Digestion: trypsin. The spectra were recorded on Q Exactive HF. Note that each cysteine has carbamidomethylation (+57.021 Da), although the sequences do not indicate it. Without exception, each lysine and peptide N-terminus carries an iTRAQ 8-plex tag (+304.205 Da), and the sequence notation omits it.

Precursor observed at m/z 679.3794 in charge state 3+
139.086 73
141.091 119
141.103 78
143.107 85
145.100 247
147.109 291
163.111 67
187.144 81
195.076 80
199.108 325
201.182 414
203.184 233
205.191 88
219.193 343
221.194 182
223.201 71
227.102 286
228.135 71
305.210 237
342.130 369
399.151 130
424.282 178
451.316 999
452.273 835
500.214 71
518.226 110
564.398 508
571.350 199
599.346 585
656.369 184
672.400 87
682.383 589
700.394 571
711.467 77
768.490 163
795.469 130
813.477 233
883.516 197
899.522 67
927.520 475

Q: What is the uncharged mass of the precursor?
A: 2035.116 Da, obtained as 3 × (m/z − 1.00728).

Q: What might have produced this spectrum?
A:
- FFTINPEDGFIK: firm, 99%

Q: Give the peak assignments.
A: 199.108 (internal PE-CO) | 227.102 (internal PE) | 228.135 (internal IN) | 305.210 (cleaved tag) | 342.130 (internal PED) | 399.151 (internal PEDG) | 424.282 (a1) | 451.316 (y1) | 564.398 (y2) | 571.350 (a2) | 599.346 (b2) | 672.400 (a3) | 682.383 (b3-H2O) | 700.394 (b3) | 711.467 (y3) | 768.490 (y4) | 795.469 (b4-H2O) | 813.477 (b4) | 883.516 (y5) | 899.522 (a5) | 927.520 (b5)

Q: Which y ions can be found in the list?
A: y1, y2, y3, y4 and y5.

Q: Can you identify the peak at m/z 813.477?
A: The ion b4 accounts for m/z 813.477: the first 4 residues (FFTI), charge 1+.